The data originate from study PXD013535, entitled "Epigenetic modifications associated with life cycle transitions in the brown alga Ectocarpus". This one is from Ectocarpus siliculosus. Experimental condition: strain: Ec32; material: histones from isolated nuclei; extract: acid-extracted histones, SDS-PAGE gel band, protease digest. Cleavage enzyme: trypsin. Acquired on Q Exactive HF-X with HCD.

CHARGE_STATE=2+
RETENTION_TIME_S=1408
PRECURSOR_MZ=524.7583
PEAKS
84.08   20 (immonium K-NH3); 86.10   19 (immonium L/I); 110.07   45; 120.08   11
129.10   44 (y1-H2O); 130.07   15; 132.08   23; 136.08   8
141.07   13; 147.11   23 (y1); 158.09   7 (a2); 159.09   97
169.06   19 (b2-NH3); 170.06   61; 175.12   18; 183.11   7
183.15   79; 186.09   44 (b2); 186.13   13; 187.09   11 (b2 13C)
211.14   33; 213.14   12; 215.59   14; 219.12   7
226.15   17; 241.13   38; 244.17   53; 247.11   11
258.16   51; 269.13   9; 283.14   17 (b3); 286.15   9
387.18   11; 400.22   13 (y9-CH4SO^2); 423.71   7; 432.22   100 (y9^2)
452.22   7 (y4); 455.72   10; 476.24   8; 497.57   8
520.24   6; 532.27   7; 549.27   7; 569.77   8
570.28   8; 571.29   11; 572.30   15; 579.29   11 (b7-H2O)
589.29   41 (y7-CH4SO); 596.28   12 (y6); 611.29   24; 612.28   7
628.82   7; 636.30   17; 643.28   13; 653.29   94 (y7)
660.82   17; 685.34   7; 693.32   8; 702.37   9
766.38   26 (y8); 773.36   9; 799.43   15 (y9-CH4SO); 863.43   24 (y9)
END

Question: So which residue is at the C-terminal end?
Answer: K, that is, lysine.

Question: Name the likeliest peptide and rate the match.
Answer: ANPLGGSSM(ox)AK (99%)

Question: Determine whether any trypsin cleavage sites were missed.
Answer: No, none.

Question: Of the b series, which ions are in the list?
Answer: b2 and b3.

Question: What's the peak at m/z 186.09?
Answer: The ion b2 accounts for m/z 186.09: the first 2 residues (AN), charge 1+.